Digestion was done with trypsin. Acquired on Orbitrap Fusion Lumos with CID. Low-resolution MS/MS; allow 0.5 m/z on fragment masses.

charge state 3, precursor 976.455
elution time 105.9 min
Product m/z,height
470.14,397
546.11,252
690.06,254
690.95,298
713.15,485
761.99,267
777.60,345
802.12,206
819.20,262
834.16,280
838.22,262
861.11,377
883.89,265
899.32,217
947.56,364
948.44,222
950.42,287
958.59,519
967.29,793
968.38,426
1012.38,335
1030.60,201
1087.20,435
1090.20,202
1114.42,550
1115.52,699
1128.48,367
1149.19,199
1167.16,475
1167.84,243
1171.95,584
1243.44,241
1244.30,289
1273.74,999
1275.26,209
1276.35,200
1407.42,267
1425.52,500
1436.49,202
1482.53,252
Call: LPENMSTMEGALVEPAAVGMHAAMEGGAR, very high
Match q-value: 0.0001
Precursor neutral mass: 2926.343 Da
Annotated peaks: 690.95 y7 | 713.15 y15^2 | 761.99 y8 | 777.60 y16^2 | 883.89 y18^2 | 899.32 y9 | 947.56 y20^2 | 1012.38 y21^2 | 1087.20 y11 | 1090.20 b10 | 1128.48 y23^2 | 1171.95 y24^2 | 1275.26 b25-18^2 | 1407.42 y28^2 | 1425.52 y15